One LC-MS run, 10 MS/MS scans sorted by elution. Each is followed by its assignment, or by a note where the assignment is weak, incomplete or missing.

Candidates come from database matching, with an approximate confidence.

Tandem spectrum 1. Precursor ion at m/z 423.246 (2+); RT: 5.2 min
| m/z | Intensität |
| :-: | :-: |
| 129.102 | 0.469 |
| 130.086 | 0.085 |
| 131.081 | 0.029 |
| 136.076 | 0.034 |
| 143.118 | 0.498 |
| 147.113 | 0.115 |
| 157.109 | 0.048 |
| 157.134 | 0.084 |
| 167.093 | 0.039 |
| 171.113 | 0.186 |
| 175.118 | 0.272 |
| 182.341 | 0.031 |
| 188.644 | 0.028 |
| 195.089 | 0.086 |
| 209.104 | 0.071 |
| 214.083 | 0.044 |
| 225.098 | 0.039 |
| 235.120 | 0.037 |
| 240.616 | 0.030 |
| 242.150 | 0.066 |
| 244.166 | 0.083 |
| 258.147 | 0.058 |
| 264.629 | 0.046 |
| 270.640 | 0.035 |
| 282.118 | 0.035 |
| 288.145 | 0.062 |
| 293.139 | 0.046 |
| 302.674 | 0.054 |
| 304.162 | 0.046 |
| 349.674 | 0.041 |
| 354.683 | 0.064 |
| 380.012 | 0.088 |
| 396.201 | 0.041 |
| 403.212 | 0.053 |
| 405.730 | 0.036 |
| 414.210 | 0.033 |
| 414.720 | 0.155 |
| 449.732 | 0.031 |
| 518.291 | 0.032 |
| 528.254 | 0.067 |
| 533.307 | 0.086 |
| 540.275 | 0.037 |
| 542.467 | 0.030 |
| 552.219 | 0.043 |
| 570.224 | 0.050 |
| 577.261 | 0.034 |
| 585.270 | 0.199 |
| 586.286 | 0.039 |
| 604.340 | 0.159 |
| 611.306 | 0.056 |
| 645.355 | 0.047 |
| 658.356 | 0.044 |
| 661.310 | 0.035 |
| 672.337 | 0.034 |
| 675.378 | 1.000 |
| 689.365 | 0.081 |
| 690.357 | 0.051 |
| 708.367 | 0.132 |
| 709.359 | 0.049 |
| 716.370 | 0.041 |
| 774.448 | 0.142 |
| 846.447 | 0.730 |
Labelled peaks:
143.118 → a2+
157.109 → y1-H2O+
171.113 → b2+
175.118 → y1+
242.150 → b3+
258.147 → y4-H2O++
302.674 → y5++
304.162 → y2+
533.307 → y4+
604.340 → y5+
658.356 → y6-NH3+
675.378 → y6+
774.448 → y7+
Call: AVAASK(me)ER
Posterior probability: 85%
Competing matches: none
Modified residues: methylation on K6 | Calculated mass: 844.4767 Da | Precursor neutral mass: 844.477 Da | Order not fixed by the main ion series: S5-K6

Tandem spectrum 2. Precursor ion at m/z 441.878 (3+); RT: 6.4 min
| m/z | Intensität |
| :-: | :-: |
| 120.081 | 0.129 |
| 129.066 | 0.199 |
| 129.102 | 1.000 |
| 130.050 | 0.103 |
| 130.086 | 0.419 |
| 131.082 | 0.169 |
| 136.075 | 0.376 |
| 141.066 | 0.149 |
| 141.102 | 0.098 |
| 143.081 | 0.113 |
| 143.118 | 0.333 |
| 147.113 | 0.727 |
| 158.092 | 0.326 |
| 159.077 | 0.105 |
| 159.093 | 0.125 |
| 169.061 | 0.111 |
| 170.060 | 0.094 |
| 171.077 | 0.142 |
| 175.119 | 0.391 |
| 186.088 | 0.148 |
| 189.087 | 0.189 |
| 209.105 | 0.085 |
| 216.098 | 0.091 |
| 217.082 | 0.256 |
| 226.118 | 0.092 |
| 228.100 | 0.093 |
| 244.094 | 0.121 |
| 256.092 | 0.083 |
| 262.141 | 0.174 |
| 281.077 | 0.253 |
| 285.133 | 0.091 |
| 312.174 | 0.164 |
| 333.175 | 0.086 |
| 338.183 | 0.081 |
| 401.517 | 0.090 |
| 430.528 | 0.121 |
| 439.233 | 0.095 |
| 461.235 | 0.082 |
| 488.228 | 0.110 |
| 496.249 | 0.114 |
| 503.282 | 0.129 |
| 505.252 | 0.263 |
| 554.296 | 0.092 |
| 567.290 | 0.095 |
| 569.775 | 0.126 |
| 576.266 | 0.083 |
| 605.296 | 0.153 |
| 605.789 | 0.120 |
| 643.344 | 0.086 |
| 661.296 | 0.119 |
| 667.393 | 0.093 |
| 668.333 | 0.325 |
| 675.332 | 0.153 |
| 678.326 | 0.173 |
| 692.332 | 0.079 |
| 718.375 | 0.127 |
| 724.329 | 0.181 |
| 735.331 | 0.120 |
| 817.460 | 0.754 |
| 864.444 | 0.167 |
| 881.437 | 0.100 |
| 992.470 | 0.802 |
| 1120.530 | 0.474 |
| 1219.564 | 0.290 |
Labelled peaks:
129.102 → y1-H2O+
130.086 → y1-NH3+
136.075 → Imm-Y
147.113 → y1+
158.092 → a2+
169.061 → b2-NH3+
186.088 → b2+
262.141 → y2+
333.175 → y3+
461.235 → y4+
496.249 → y8-H2O++
505.252 → y8++
569.775 → y9++
576.266 → y5+
605.296 → y10++
718.375 → y6+
881.437 → y7+
992.470 → y8-NH3+
1120.530 → y9-H2O+
Call: NAEQYK(me)DQADK
Posterior probability: 90%
Competing matches: none
Modified residues: methylation on K6 | Calculated mass: 1322.6103 Da | Organism: Homo sapiens | Precursor neutral mass: 1322.612 Da | Order not fixed by the main ion series: none

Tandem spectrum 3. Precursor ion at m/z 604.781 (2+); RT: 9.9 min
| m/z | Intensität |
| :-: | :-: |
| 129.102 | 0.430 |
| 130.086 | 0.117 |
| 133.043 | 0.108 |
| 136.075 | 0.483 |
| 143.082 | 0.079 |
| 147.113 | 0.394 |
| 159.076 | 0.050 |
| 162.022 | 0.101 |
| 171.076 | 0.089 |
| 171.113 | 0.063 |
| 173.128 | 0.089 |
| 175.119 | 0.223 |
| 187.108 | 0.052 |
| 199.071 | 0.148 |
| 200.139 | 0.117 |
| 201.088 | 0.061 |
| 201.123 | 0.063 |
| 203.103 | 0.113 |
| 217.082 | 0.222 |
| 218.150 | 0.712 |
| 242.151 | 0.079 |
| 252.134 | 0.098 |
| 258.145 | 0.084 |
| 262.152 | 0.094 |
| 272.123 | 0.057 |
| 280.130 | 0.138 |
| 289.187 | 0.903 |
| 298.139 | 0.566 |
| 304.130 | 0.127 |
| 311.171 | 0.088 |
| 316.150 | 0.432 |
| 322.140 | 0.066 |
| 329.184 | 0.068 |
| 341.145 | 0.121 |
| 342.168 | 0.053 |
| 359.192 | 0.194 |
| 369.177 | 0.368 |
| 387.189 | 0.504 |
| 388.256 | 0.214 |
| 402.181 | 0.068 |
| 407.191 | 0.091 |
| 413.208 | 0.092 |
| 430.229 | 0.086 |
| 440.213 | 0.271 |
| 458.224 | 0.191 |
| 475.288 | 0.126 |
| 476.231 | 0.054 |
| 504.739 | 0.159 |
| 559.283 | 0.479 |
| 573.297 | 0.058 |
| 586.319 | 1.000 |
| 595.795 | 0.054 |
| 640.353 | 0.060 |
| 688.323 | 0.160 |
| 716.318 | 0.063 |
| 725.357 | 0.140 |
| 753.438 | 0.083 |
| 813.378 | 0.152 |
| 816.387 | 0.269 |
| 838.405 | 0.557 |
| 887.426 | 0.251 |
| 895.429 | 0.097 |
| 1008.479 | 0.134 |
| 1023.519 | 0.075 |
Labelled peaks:
136.075 → Imm-Y
159.076 → b2+
175.119 → y1+
262.152 → y2+
304.130 → b3-H2O+
322.140 → b3+
559.283 → y5+
688.323 → y6+
816.387 → y7+
887.426 → y8+
Call: ASYAQQ(deam)PAESR
Posterior probability: 98%
Competing matches: none
Modified residues: deamidation on Q6 | Calculated mass: 1207.5469 Da | Organism: Homo sapiens | Precursor neutral mass: 1207.547 Da | Order not fixed by the main ion series: A1-S2, P7-E9

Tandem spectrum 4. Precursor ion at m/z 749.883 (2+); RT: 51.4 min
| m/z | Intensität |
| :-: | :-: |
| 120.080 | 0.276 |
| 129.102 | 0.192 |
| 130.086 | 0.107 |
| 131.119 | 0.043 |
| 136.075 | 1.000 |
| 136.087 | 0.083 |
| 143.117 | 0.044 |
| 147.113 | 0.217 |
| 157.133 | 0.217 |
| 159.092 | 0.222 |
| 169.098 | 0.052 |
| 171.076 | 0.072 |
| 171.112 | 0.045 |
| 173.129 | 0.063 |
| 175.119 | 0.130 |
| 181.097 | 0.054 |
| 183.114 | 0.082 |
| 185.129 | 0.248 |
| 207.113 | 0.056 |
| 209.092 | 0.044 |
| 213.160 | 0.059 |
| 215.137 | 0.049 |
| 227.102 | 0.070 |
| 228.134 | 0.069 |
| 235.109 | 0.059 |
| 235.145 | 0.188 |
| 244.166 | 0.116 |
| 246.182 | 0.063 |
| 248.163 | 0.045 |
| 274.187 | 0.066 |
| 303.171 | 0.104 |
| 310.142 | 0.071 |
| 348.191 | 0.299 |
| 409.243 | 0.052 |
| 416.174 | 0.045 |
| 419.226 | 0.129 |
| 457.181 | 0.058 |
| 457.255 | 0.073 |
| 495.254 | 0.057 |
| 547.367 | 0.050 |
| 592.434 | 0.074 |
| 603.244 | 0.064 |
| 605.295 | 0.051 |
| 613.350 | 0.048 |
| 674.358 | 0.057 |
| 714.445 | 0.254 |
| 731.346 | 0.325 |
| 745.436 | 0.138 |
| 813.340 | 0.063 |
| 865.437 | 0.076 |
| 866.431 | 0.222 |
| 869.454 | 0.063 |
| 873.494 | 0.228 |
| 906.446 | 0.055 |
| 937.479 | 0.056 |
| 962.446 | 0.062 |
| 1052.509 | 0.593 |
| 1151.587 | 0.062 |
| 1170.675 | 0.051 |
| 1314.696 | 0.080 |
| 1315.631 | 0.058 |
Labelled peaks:
129.102 → y1-H2O+
130.086 → y1-NH3+
136.075 → Imm-Y
147.113 → y1+
157.133 → a2+
159.092 → Imm-W
185.129 → b2+
207.113 → internal AY-CO
235.109 → internal AY
246.182 → y2+
348.191 → b3+
409.243 → y3+
731.346 → b6-NH3+
866.431 → y7+
1052.509 → y8+
1151.587 → y9+
Call: LAYVWN(deam)NDIYVK
Posterior probability: 50%
Competing matches: LAYVWNN(deam)DIYVK (confidence 45%)
Organism: Homo sapiens | Precursor neutral mass: 1497.751 Da

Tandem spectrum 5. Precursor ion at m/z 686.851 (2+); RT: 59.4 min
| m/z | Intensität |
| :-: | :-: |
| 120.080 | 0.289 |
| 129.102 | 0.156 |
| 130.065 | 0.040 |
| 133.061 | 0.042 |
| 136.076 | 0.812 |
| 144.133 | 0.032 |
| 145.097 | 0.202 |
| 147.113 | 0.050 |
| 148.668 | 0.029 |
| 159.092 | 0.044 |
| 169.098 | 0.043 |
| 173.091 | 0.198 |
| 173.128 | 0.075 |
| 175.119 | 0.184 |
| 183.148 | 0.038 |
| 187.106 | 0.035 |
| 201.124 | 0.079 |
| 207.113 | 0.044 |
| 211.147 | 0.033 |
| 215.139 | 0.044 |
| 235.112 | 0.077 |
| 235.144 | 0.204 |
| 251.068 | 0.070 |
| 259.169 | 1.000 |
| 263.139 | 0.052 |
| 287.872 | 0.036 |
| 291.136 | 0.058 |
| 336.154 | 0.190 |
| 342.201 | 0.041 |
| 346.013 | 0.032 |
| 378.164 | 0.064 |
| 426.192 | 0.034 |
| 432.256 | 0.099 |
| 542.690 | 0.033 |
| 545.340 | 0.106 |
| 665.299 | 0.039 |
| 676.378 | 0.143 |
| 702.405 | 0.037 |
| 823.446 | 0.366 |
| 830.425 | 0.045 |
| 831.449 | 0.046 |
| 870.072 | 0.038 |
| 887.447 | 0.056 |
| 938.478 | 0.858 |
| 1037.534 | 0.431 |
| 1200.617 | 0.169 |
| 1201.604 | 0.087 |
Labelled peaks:
120.080 → Imm-F
136.076 → Imm-Y
145.097 → a2+
169.098 → internal SV-H2O
173.091 → b2+
173.128 → internal IS-CO
175.119 → y1+
187.106 → internal SV
201.124 → internal IS
235.144 → internal YV-CO
263.139 → internal YV
336.154 → b3+
378.164 → internal YVD
432.256 → y4+
545.340 → y5+
676.378 → y6+
823.446 → y7+
938.478 → y8+
1037.534 → y9+
1200.617 → y10+
Call: TAYVDFMISVAR
Posterior probability: 99%
Competing matches: none
Modified residues: none | Calculated mass: 1371.6857 Da | Organism: Homo sapiens | Precursor neutral mass: 1371.687 Da | Order not fixed by the main ion series: T1-A2, S9-A11

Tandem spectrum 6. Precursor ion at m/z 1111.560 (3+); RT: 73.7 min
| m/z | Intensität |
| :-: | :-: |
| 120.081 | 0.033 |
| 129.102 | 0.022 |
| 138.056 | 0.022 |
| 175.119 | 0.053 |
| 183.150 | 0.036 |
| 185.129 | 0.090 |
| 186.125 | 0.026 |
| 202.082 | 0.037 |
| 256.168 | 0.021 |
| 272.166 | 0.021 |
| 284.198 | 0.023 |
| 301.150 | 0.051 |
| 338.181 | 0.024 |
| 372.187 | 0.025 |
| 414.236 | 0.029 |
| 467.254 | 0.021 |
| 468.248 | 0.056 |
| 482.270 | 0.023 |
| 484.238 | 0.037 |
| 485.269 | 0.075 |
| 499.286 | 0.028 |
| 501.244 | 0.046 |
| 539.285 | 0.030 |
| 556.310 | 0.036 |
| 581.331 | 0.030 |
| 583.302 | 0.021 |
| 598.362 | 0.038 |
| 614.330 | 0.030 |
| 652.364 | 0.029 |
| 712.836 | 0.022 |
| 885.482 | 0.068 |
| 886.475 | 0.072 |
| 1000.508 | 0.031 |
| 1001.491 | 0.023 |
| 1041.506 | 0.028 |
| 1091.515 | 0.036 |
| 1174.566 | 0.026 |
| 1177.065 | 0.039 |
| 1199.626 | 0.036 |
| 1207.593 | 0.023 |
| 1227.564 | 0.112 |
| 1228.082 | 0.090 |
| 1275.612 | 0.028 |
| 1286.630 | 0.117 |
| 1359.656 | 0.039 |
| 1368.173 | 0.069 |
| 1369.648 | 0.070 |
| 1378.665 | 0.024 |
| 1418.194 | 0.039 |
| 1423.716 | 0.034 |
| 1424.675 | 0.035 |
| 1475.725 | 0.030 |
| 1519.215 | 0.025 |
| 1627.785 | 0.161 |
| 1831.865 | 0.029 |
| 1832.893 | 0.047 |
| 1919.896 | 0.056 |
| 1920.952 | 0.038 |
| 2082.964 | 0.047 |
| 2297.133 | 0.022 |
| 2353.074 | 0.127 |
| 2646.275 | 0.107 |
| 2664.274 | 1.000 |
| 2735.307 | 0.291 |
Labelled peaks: no assignments
Call: unassigned
Precursor neutral mass: 3331.658 Da

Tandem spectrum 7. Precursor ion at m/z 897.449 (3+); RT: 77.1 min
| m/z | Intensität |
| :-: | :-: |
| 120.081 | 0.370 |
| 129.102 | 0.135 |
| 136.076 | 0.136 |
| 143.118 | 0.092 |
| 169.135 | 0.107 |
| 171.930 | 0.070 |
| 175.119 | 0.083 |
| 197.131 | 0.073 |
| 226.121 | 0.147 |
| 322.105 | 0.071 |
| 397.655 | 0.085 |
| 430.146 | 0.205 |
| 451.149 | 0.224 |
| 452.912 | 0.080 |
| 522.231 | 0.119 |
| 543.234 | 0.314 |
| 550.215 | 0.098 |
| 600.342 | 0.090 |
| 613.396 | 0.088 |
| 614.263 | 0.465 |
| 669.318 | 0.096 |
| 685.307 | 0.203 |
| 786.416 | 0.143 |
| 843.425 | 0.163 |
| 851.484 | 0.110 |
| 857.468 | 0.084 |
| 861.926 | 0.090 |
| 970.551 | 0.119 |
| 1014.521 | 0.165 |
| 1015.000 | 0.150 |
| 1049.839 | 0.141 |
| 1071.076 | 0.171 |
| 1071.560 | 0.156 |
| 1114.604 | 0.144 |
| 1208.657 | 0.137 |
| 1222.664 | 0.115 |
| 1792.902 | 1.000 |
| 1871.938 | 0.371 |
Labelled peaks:
120.081 → Imm-F
143.118 → a2+
175.119 → y1+
322.105 → b3+
451.149 → b4+
550.215 → b5+
600.342 → y5+
786.416 → y6+
843.425 → y14++
857.468 → y7+
970.551 → y8+
1014.521 → y18++
1071.076 → y19++
1208.657 → y10+
1871.938 → y16+
Call: LGC(triox)EVLGVSVDSQFTHLAWINTPR
Posterior probability: 85%
Competing matches: none
Modified residues: trioxidation on C3 | Calculated mass: 2689.3170 Da | Organism: Homo sapiens | Precursor neutral mass: 2689.325 Da | Order not fixed by the main ion series: L1-C3, G7-V8, S9-V10, D11-F14, T15-H16, I20-P23

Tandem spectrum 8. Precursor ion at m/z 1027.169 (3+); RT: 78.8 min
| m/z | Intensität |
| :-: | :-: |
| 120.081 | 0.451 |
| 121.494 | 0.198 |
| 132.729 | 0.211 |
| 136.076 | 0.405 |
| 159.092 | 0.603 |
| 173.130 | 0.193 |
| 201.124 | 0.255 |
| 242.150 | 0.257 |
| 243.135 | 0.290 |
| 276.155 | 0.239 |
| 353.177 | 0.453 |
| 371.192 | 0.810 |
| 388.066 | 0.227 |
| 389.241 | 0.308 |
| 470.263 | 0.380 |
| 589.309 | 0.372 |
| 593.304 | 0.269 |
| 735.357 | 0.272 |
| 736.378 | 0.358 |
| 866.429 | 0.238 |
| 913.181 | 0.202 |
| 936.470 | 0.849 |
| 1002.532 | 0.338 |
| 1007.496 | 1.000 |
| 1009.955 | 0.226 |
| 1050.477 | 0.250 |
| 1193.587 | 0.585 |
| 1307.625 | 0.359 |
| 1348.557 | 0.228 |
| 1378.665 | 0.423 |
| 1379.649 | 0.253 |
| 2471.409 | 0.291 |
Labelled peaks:
120.081 → Imm-F
159.092 → Imm-W
173.130 → internal SL-CO
201.124 → internal SL
242.150 → internal LQ
243.135 → b2+
276.155 → y2+
353.177 → b3-H2O+
371.192 → b3+
389.241 → y3+
470.263 → b4+
589.309 → y5+
736.378 → y6+
936.470 → y8+
1007.496 → y9+
1193.587 → y10+
1307.625 → y11+
1378.665 → y12+
Call: ELQVLQGSLETSAQSEANWAAEFAELEK at M+1
Posterior probability: 90%
Competing matches: none
Modified residues: none | Calculated mass: 3077.4829 Da | Organism: Homo sapiens | Precursor neutral mass: 3078.485 Da (M+1 peak) | Order not fixed by the main ion series: E1-L2, L5-E16, A21-E22, A24-E25, E27-K28

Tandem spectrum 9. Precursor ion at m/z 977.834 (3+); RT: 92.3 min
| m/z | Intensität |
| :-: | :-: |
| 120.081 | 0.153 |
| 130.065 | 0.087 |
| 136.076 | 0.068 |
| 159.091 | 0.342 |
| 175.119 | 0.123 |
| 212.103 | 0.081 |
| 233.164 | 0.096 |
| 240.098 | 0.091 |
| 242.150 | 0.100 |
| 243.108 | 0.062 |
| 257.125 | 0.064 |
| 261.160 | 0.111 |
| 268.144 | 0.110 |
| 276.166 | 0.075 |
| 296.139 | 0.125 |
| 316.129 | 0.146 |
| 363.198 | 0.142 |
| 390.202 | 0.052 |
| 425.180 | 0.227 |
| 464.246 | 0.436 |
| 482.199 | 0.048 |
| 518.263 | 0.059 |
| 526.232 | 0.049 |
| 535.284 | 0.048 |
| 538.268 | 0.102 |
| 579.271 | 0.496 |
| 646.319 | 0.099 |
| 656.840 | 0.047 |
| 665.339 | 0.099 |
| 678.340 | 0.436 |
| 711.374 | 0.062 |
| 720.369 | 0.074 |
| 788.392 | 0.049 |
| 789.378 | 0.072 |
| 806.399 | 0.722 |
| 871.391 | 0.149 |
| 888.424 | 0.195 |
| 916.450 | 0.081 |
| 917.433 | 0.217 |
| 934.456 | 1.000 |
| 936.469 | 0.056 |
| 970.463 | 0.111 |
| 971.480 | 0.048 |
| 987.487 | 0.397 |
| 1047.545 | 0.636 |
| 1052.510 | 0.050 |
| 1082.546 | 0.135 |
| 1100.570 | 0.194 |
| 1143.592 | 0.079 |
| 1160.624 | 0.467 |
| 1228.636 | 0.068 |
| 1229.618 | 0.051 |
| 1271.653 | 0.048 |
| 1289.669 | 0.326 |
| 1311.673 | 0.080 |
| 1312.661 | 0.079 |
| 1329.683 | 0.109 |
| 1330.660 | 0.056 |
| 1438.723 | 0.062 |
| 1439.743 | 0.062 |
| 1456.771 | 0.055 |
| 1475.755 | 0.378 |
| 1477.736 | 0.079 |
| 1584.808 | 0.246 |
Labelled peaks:
120.081 → Imm-F
159.091 → Imm-W
175.119 → y1+
233.164 → a2+
261.160 → b2+
276.166 → y2+
390.202 → b3+
518.263 → b4+
646.319 → b5+
871.391 → b7-NH3+
888.424 → b7+
970.463 → b8-NH3+
987.487 → b8+
1082.546 → b9-H2O+
1100.570 → b9+
1143.592 → y19++
1228.636 → b10+
1271.653 → y21++
1311.673 → b11-H2O+
1312.661 → b11-NH3+
1329.683 → b11+
1439.743 → b12-H2O+
1584.808 → y13-H2O+
Call: FLEQQNQVLQTKWELLQQMNVGTR
Posterior probability: 80%
Competing matches: none
Precursor neutral mass: 2930.480 Da

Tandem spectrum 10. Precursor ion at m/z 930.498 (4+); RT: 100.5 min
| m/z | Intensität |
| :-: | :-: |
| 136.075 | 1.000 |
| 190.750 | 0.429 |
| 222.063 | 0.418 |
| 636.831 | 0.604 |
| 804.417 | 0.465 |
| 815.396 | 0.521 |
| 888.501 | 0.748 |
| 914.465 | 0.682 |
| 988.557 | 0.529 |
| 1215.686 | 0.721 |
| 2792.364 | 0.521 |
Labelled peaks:
136.075 → Imm-Y
815.396 → b7+
888.501 → y8+
914.465 → b8+
1215.686 → y11+
Call: VTGEEWLVTTVGAYLPAVFEEVLDLVDAVILTEK
Posterior probability: 60%
Competing matches: none
Precursor neutral mass: 3717.963 Da

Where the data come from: In terms of species, the sample is from Homo sapiens. The study compares the glomerular proteome of two forms of C3 glomerulopathy, dense deposit disease and C3 glomerulonephritis, to explain why deposits appear dense only in dense deposit disease. Glomeruli were laser-microdissected from kidney biopsies of patient cases and controls and analysed by label-free LC-MS/MS. The protease used was trypsin.